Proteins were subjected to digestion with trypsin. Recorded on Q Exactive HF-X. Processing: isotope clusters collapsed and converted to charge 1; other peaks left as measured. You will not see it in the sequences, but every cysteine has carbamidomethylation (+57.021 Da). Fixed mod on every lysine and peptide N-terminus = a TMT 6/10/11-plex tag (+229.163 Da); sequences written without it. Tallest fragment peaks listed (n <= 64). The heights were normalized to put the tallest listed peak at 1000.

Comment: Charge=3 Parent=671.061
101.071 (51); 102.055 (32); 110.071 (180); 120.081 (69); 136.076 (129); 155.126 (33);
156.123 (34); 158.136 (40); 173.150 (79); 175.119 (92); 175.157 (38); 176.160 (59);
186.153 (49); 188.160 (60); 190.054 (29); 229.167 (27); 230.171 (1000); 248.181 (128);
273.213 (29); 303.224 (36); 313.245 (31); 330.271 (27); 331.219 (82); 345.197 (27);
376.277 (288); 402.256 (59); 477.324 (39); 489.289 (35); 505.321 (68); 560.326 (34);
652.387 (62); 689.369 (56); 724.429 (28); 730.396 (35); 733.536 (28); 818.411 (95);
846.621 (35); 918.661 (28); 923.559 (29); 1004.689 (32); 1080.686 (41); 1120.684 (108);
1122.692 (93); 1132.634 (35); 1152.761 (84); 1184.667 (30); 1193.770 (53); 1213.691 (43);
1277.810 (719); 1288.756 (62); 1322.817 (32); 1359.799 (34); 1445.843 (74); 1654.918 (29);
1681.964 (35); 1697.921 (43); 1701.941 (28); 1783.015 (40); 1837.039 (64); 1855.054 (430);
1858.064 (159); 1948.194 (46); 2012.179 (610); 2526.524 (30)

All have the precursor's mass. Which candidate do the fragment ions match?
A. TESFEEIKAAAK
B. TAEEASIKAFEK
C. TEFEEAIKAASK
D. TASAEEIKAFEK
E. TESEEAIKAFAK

Answer: D
The number of matched b and y ions is 2 for A, 10 for B, 2 for C, 14 for D and 2 for E.

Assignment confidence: 99%
Identified fragments:
ion	m/z
imm E	102.06
imm F	120.08
tag ion	230.17
a1	303.22
b1	331.22
y1	376.28
b2	402.26
b3	489.29
y2	505.32
b4	560.33
y3	652.39
b5	689.37
b6	818.41
y5	1080.69
y6	1193.77
b8	1288.76
y7	1322.82
b9	1359.80